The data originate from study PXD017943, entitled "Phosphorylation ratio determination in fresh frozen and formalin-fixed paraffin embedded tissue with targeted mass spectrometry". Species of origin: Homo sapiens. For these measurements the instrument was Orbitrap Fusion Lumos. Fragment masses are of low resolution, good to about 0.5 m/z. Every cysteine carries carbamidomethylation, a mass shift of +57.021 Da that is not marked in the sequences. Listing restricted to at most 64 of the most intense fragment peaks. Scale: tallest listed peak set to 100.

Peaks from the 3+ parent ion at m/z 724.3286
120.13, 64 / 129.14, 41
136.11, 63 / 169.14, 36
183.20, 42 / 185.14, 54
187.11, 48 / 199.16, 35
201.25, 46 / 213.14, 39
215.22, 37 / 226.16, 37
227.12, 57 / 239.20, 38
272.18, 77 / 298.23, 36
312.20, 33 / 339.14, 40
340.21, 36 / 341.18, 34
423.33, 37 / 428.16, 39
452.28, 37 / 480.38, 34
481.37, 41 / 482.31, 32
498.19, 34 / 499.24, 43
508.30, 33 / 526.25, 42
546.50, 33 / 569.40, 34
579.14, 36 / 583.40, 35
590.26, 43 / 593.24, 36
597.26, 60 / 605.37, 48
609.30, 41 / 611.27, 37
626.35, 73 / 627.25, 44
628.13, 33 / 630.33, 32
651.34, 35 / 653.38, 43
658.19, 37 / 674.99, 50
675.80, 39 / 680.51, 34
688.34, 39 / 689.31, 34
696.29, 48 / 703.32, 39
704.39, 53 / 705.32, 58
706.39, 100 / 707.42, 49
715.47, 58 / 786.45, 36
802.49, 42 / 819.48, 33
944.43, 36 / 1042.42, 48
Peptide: LTPSPDIIVLS(ph)DNEASS(ph)PR (confidence 0.50); or LTPS(ph)PDIIVLSDNEASS(ph)PR (confidence 0.45)
These differ only in where the modification sits.
Protein match: Transcriptional repressor p66-beta (GATAD2B, Q8WXI9) | Residues: 119-137 | Organism: Homo sapiens
Marked peaks, assuming the first: 187.11 (a2) | 215.22 (b2) | 272.18 (y2) | 312.20 (b3) | 499.24 (y5-H3PO4) | 526.25 (y4) | 597.26 (y5) | 611.27 (b6)